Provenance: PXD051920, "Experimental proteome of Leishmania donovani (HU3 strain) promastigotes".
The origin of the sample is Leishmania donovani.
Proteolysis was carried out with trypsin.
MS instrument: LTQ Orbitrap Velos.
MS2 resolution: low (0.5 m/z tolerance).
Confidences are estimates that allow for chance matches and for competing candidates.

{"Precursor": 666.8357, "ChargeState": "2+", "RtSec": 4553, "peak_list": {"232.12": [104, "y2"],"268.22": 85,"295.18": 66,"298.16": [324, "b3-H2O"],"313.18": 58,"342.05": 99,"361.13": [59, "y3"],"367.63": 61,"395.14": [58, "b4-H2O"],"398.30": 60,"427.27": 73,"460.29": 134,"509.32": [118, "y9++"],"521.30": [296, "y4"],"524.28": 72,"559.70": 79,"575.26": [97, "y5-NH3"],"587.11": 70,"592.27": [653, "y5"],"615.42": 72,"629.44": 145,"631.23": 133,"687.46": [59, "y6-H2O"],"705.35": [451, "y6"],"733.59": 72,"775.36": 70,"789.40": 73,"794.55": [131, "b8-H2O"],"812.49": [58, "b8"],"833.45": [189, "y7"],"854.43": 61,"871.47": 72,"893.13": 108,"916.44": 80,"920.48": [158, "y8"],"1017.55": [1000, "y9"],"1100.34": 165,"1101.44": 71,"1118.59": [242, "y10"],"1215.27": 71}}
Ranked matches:
1) LTTPSQLAC(cam)EGR 99%
Modified residues: carbamidomethylation on C9 | Monoisotopic mass: 1331.6503 Da | Matched intensity: 66% | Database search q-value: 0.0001 | Precursor neutral mass: 1331.657 Da | Residues the ladder does not order: L1-T2, G11-R12